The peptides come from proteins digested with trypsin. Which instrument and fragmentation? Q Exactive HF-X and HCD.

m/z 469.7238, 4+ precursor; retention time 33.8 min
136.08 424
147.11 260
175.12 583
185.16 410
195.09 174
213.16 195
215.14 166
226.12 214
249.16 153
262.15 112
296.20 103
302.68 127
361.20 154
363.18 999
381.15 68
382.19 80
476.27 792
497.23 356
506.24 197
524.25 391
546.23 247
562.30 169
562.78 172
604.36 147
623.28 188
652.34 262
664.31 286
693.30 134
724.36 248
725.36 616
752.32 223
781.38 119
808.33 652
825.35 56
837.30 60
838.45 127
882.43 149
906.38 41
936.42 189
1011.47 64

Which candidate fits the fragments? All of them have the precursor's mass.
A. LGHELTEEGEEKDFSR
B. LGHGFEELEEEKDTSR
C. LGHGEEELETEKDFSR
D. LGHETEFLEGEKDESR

Select C (LGHGEEELETEKDFSR). Matching the b and y ions to the spectrum gives 5 for A, 3 for B, 11 for C and 2 for D.

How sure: 99%
Explained peaks: 175.12: y1 | 262.15: y2 | 524.25: y4 | 652.34: y5 | 781.38: y6 | 882.43: y7 | 1011.47: y8 | 506.24: y8^2 | 562.78: y9^2 | 623.28: b6 | 752.32: b7 | 382.19: y6-H2O^2 | 497.23: y8-H2O^2 | 381.15: GHGE internal